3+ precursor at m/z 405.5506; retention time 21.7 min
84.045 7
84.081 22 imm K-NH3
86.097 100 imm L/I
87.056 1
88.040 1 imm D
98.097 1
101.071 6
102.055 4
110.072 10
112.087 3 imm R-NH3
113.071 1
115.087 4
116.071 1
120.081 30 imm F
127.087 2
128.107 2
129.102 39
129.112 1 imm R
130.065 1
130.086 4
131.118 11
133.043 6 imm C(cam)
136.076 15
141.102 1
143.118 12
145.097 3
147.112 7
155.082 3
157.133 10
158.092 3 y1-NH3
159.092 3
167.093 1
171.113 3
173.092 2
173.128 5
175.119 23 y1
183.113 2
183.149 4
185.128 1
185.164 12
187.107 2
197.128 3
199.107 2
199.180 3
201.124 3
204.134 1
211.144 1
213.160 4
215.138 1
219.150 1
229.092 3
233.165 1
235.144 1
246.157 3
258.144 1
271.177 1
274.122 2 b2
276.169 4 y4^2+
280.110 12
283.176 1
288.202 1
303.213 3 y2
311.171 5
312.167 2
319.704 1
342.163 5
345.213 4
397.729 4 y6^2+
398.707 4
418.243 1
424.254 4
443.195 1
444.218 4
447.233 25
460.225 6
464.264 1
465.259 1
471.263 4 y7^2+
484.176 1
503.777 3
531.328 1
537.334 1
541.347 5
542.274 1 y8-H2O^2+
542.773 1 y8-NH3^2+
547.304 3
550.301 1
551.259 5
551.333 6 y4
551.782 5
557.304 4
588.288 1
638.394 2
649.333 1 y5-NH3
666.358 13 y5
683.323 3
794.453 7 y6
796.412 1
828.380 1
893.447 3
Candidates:
* LC(cam)FKDFTKR, 99%
Modified residues: carbamidomethylation on C2; Formula: C55H87N15O14S; Monoisotopic mass: 1213.6278 Da; Matched intensity: 42%; Bond coverage: 6 of 8; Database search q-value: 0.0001; Protein match: Dedicator of cytokinesis protein 7 (DOCK7, Q96N67); Residues: 2063-2071; Order taken from the database: L1-C2, F6-T7

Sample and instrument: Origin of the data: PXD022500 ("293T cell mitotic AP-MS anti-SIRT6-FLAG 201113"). The analysed material came from Homo sapiens. The sample: strain: HEK293T; material: cells; treatment: paclitaxel (mitotic arrest); time: mitosis; medium: DMEM with 10% fetal bovine serum; extract: anti-FLAG immunoprecipitation, in-gel digest. The proteins had been digested by trypsin. Recorded with HCD fragmentation (instrument: Q Exactive HF).